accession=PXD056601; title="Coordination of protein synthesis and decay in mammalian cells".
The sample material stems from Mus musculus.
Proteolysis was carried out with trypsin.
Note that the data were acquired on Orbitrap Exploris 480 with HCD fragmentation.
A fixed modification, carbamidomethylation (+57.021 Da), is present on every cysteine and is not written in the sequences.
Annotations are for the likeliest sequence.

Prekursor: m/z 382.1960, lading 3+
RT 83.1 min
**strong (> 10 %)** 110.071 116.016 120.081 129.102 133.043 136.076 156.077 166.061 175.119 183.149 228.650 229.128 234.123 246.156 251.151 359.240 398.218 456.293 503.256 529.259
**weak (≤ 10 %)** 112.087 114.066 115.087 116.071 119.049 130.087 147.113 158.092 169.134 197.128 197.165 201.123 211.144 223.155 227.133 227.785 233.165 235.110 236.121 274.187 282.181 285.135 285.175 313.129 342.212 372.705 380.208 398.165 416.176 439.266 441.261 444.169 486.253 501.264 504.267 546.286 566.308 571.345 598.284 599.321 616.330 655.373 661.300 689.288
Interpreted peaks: 175.119 = y1 +R | 246.156 = y2 +A | 359.240 = y3 +L | 456.293 = y4 +P | 228.650 = y4²⁺ | 251.151 = b2 +IH | 398.218 = b3 +F | 529.259 = b4 +M | 689.288 = b5 +C | 158.092 = y1-NH3 | 229.128 = y2-NH3 | 342.212 = y3-NH3 | 439.266 = y4-NH3 | 380.208 = b3-H2O | 223.155 = a2 | 501.264 = a4 | 183.149 = internal PL-CO | 211.144 = internal PL | 282.181 = internal PLA | 285.135 = internal HF | 416.176 = internal HFM | 110.071 = Imm-H | 112.087 = Imm-R-NH3 | 120.081 = Imm-F | 133.043 = Imm-C(cam)
What it could be:
1. IHFMCPLAR, probability 99%
Modifications: only the fixed ones
Molecular formula: C51H81N15O11S2
Calculated monoisotopic mass: 1143.5681 Da
Explained intensity: 66%
Bond coverage: 7 of 8
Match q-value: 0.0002
From protein: Testis-expressed protein 264 homolog (Tex264, E9Q137)
Location: 178-186
Residues whose order the peaks leave open: I1-H2